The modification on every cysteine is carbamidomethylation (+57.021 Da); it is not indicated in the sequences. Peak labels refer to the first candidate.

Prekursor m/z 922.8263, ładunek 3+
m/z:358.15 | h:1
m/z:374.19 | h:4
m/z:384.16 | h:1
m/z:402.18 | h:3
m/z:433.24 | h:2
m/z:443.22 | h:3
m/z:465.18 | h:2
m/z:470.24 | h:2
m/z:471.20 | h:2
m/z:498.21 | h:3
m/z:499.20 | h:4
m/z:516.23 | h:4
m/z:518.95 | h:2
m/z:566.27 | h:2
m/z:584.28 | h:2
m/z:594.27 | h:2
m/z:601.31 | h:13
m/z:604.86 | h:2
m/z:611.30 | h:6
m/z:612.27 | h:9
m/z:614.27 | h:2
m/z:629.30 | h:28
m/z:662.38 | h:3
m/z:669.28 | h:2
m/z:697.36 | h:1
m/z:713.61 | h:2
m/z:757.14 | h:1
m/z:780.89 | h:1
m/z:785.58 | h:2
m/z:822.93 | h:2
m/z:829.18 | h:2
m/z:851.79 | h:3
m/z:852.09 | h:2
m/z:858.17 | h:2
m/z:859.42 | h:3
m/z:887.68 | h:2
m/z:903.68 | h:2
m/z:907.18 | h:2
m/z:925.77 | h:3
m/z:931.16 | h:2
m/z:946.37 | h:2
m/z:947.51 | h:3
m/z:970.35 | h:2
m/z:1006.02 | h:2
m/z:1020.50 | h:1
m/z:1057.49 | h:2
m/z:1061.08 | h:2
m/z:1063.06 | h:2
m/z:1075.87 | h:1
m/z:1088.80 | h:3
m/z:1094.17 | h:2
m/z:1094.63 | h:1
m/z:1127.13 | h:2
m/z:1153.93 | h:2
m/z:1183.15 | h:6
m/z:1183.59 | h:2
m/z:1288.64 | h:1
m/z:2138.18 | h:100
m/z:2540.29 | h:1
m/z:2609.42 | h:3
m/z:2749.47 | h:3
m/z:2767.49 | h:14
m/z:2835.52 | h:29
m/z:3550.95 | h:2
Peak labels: a4 374.19; b4-H2O 384.16; b4 402.18; b5-H2O 498.21; b5-NH3 499.20; b5 516.23; a6 601.31; b6-H2O 611.30; b6-NH3 612.27; b6 629.30; y13^2 822.93; y18-NH3^2 1061.08; y20^2 1183.15; y18 2138.18
Proposed peptide: SAGWNIPIGLLYCDLPEPRKPLEK (confidence 60%)

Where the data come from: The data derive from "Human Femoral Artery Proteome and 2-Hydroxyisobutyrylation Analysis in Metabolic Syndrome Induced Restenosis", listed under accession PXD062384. This sample is of Homo sapiens origin. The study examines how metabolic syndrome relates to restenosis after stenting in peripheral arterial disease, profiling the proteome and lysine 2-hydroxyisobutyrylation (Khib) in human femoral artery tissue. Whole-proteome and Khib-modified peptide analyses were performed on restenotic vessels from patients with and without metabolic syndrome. For digestion, trypsin was used. Spectrometer: timsTOF Pro. Charge deconvolution was applied to those fragments whose charge was readable.